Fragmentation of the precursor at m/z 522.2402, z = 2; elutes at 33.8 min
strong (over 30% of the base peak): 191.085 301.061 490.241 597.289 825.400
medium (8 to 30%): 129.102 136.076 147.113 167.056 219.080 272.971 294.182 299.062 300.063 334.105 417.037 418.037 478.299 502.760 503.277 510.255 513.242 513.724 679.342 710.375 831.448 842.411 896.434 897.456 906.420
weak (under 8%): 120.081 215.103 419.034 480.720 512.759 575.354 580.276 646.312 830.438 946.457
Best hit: M(ox)ADISSEFK [99%]
Modifications: oxidation on M1 | Formula: C44H70N10O17S | Monoisotopic mass: 1042.4641 Da | Matched intensity: 54% | Bonds covered: 7 of 8 | From protein: Ubiquitin-conjugating enzyme E2 T (UBE2T, Q9NPD8)
Identified fragments: 120.08 imm(F); 129.10 y1-H2O; 147.11 y1; 191.09 a2; 219.08 b2; 294.18 y2; 334.11 b3; 490.24 parent-CH4SO++; 510.26 y4; 513.72 parent-NH3++; 597.29 y5; 710.38 y6; 825.40 y7; 896.43 y8

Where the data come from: The analysed material came from Homo sapiens. Ion dissociation was performed by HCD.